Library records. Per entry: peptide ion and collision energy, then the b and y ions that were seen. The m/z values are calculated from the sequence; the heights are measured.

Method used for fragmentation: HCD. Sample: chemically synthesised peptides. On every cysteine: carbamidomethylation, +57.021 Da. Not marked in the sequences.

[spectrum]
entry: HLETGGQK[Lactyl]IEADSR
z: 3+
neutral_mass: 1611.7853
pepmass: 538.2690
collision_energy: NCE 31
      m/z Intensity Annotation
=============================
  175.119        64        y1
  241.124         9      b4^2
  251.150         9        b2
  262.151       100        y2
  289.132         1      y5^2
  377.178         6        y3
  380.193        14        b3
  448.215        34        y4
  462.233        38      b8^2
  481.241        12        b4
  509.762         7      y8^2
  566.783         1     y10^2
  577.258        67        y5
  595.283        14        b6
  676.328         2     b12^2
  690.342        80        y6
  723.342        33        b7
  890.458        12        y7
  923.458        21        b8
 1036.542         6        b9

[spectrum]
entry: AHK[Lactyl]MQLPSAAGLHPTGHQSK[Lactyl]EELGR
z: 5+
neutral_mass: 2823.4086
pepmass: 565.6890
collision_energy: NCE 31
      m/z Intensity Annotation
=============================
  137.078         5      b3^3
  175.119       100        y1
  209.103         9        b2
  232.140        72        y2
  270.634        13      b4^2
  334.663        40      b5^2
  340.177         1      y8^3
  391.205        16      b6^2
  402.217         6      y6^2
  409.219        28        b3
  470.904         5     y12^3
  474.267         6        y4
  504.598         4     b14^3
  509.762        13      y8^2
  538.280         7     b15^3
  540.260        20        b4
  554.284         2     b10^2
  554.285         2     y14^3
  557.287        87     b16^3
  573.292         4     y15^3
  596.971         2     y16^3
  603.310        17        y5
  620.650         5     y17^3
  649.661        22     y18^3
  657.326        11     y11^2
  668.318        71        b5
  682.012        86     y19^3
  705.852        50     y12^2
  756.393        15     b14^2
  781.403        25        b6
  784.390         2     b21^3
  803.426         1        y6
  827.404         5     b22^3
  859.434        23     y15^2
  890.458        16        y7
  894.953        19     y16^2
  918.464        20     y24^3
  930.472        10     y17^2
  973.988        12     y18^2
 1018.516         2        y8
 1212.597         2       y10
 1240.603         1     b22^2
 1313.644         1       y11
 1410.697         5       y12
 1547.756         1       y13

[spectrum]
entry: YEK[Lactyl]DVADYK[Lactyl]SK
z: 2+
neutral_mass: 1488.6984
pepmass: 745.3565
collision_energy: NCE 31
      m/z Intensity Annotation
=============================
  147.113        33        y1
  234.145        37        y2
  293.113        53        b2
  354.166         4      b5^2
  434.261        42        y3
  493.229        40        b3
  597.324        52        y4
  599.304        11      y9^2
  608.256        26        b4
  663.825         2     y10^2
  672.304         7     b10^2
  707.325         5        b5
  712.351        35        y5
  778.362         5        b6
  783.388       100        y6
  882.457        45        y7
  893.389         3        b7
  997.484        90        y8
 1056.452         5        b8
 1197.600        57        y9
 1326.642        11       y10
 1343.600         2       b10

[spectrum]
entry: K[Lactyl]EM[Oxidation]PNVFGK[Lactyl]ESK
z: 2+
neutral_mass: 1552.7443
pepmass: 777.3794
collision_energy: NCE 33
      m/z Intensity Annotation
=============================
  147.113        31        y1
  234.145        13        y2
  330.166        54        b2
  363.187         8        y3
  477.201        44        b3
  539.282         5      y9^2
  563.304        11        y4
  612.800         5     y10^2
  620.325        34        y5
  767.393        46        y6
  866.462        12        y7
  980.505        17        y8
  991.455         4        b8
 1077.557       100        y9
 1224.593        14       y10
 1353.635         4       y11

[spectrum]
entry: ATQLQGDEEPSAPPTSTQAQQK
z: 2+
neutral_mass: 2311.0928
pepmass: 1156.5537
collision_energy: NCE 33
      m/z Intensity Annotation
=============================
  147.113         2        y1
  275.171         3        y2
  301.151        17        b3
  403.230         2        y3
  414.235         9        b4
  474.267         9        y4
  542.293         4        b5
  602.326         3        y5
  703.373         6        y6
  714.342         3        b7
  790.405         8        y7
  843.384         2        b8
  972.427         3        b9
  988.506         9        y9
 1085.559       100       y10
 1156.596        17       y11
 1243.628         5       y12
 1340.680        33       y13
 1770.814         4       y17

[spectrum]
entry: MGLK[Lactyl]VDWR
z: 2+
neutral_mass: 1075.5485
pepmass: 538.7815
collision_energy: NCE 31
      m/z Intensity Annotation
=============================
  175.119        20        y1
  189.069        29        b2
  288.150         2      y4^2
  302.153        13        b3
  361.198       100        y2
  388.208         7      y5^2
  444.751         6      y6^2
  473.261         1      y7^2
  476.225        25        y3
  502.269         8        b4
  575.294        47        y4
  601.338         1        b5
  716.365         2        b6
  775.410        46        y5
  888.494        12        y6
  902.444         1        b7
  945.515        48        y7

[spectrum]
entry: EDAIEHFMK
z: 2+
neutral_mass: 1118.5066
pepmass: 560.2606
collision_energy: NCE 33
      m/z Intensity Annotation
=============================
  147.113        54        y1
  245.077        43        b2
  278.153        24        y2
  281.644         2      y4^2
  316.114        33        b3
  346.165         3      y5^2
  402.707        16      y6^2
  425.222        49        y3
  429.198         3        b4
  438.226        17      y7^2
  495.739        10      y8^2
  562.281        57        y4
  691.323       100        y5
  695.299         7        b6
  804.407        41        y6
  842.368        10        b7
  875.444        38        y7
  973.408         5        b8
  990.471        17        y8

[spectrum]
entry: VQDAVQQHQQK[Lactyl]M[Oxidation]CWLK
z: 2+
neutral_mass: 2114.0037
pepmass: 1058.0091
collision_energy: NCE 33
      m/z Intensity Annotation
=============================
  147.113        47        y1
  228.134        58        b2
  260.197        35        y2
  343.161       100        b3
  414.198        80        b4
  513.267        25        b5
  906.443        27        b8
 1162.560        19       b10

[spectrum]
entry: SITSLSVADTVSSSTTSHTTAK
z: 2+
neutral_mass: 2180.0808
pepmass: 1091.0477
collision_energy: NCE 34
      m/z Intensity Annotation
=============================
  147.113        11        y1
  201.123       100        b2
  302.171        44        b3
  319.198        19        y3
  389.203        37        b4
  420.245        23        y4
  557.304        39        y5
  589.319        20        b6
  644.336        38        y6
  745.384        20        y7
  846.432        21        y8
  933.464        35        y9
 1020.496        24       y10
 1107.528        98       y11
 1206.596        18       y12
 1307.644        63       y13
 1422.671        47       y14
 1493.708        92       y15
 1592.776        44       y16
 1679.808        40       y17

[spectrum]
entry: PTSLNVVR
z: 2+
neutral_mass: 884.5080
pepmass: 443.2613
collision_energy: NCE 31
      m/z Intensity Annotation
=============================
  175.119        19        y1
  199.108        30        b2
  274.187         6        y2
  286.140         4        b3
  300.695         1      y5^2
  373.256         5        y3
  394.735         1      y7^2
  487.299        18        y4
  513.267         1        b5
  600.383        15        y5
  612.335         1        b6
  687.415       100        y6
  788.462        95        y7

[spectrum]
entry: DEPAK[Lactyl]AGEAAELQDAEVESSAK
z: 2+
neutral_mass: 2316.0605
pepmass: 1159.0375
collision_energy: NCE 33
      m/z Intensity Annotation
=============================
  147.113        28        y1
  342.130        74        b3
  392.214        70        y4
  413.167        36        b4
  521.257        67        y5
  613.283        59        b5
  620.325       100        y6
  820.405        67        y8
  935.432        49        y9
 1176.574        70       y11
 1305.617        58       y12
 1376.654        71       y13

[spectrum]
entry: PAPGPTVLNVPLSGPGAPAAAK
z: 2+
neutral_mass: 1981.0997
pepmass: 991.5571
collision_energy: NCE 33
      m/z Intensity Annotation
=============================
  147.113         6        y1
  169.097        11        b2
  218.150         9        y2
  266.150         4        b3
  289.187         7        y3
  323.171         4        b4
  457.277        49        y5
  528.314         4        y6
  620.340         4        b7
  682.388        13        y8
  733.424         5        b8
  739.410        16        y9
  826.442        12       y10
  847.467         3        b9
  907.512        26     y20^2
  939.526         3       y11
  946.536        11       b10
 1036.579       100       y12
 1135.647        13       y13
 1249.690        14       y14
 1362.774        21       y15
 1461.842         3       y16
 1525.837         4       b17